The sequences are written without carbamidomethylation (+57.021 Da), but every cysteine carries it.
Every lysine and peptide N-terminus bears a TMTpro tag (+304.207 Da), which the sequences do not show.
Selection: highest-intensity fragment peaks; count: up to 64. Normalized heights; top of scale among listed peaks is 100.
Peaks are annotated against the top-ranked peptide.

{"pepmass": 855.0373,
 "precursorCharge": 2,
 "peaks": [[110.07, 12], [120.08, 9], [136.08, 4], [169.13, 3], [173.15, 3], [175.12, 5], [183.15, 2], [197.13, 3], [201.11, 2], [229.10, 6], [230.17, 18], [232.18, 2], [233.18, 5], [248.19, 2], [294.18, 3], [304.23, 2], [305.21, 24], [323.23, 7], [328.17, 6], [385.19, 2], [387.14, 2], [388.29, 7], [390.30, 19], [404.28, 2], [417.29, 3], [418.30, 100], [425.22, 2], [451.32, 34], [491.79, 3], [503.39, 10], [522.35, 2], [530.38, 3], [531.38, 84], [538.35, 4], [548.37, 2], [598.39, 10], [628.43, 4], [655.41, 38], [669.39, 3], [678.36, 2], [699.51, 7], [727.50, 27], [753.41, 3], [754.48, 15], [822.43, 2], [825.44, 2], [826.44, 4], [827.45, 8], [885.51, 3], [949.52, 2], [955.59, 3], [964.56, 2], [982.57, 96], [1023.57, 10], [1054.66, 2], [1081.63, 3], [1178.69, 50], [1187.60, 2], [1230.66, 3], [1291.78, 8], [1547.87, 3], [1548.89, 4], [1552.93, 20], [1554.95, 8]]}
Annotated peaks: 451.32 y_1, 598.39 y_2, 655.41 y_3, 754.48 y_4, 885.51 y_5, 982.57 y_6, 491.79 y_6^2, 1081.63 y_7, 1178.69 y_8, 1291.78 y_9, 418.30 b_1, 531.38 b_2, 628.43 b_3, 727.50 b_4, 955.59 b_6, 1054.66 b_7, 390.30 a_1, 503.39 a_2, 699.51 a_4, 169.13 internal-PV-CO, 197.13 internal-PV, 201.11 internal-PM-CO, 229.10 internal-PM, 328.17 internal-VPM, 385.19 internal-PMVG, 425.22 internal-PVPM, 120.08 F immonium, 305.21 whole tag
Putative peptide: LIPVPMVGFK (0.99)
Modified residues: only the fixed ones; Monoisotopic mass: 1708.0607 Da; Backbone bonds with an ion: 9 of 9; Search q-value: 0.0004; Source protein: 54 kDa nucleoporin (NUP54, A0A9F2R8A0); Protein's organism: Python bivittatus

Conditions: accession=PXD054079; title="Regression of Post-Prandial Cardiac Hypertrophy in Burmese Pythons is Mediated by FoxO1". Source organism: Python bivittatus. Conditions of this sample: material: heart ventricle tissue; mixed: pooled feeding timepoints (TMT multiplex). The proteins underwent trypsin digestion. Recorded on Q Exactive HF-X. These are deconvoluted peaks, so an ion of higher charge, the precursor included, can appear at its 1+ m/z.